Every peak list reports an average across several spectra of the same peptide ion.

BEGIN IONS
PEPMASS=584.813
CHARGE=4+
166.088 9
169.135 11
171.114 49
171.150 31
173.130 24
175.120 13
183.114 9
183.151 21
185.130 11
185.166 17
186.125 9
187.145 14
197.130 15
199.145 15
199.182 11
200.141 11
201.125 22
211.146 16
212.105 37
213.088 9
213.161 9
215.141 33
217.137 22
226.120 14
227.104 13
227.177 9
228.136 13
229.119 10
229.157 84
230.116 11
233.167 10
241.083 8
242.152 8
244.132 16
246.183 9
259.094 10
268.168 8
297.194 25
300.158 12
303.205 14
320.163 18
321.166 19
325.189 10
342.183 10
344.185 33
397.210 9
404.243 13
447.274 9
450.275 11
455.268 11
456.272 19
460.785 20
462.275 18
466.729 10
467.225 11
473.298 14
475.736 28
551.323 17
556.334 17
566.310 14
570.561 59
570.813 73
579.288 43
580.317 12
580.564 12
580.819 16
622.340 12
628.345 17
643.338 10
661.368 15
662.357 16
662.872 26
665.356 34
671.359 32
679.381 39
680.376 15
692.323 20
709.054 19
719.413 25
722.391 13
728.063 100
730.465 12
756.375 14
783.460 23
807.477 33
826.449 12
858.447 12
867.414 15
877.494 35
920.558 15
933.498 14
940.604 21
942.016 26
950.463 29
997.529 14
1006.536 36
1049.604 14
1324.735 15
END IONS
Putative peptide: GPGLEEGMKIFQELKQTFGVK
Probability correct: 0.99
Modifications: none | Chemical formula: C106H170N26O31S | Bonds covered: 17 of 20 | Source protein: 2-dehydro-3-deoxyphosphooctonate aldolase (kdsA, P0A715) | Position in protein: 71-91 | Organism: Escherichia coli | Order not fixed by the main ion series: G7-M8, F11-Q12, V20-K21
Fragment matches:
171.114 internal GL
212.105 b3
229.157 y2-NH3
230.116 internal QT
241.083 internal EE-H2O
246.183 y2
259.094 internal EE
268.168 internal PGL
297.194 a4
300.158 internal GLE
303.205 y3
325.189 b4
397.210 internal PGLE
404.243 y7^2
450.275 y4
460.785 y8^2
551.323 y5
570.561 y20^4
570.813 y20^4 13C
580.564 precursor-NH3^4
580.819 y10-NH3^2
628.345 y16^3
661.368 y6-H2O
662.357 y6-NH3
662.872 y11^2
671.359 y17^3
679.381 y6
680.376 y6 13C
709.054 y18^3
719.413 y12^2
728.063 y19^3
783.460 y13^2
807.477 y7
877.494 y15^2
920.558 y8
933.498 y16-NH3^2
942.016 y16^2
997.529 y17-H2O^2
1006.536 y17^2
1049.604 y9
1324.735 y11

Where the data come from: Source organism: Escherichia coli. Fragment ions were generated by HCD.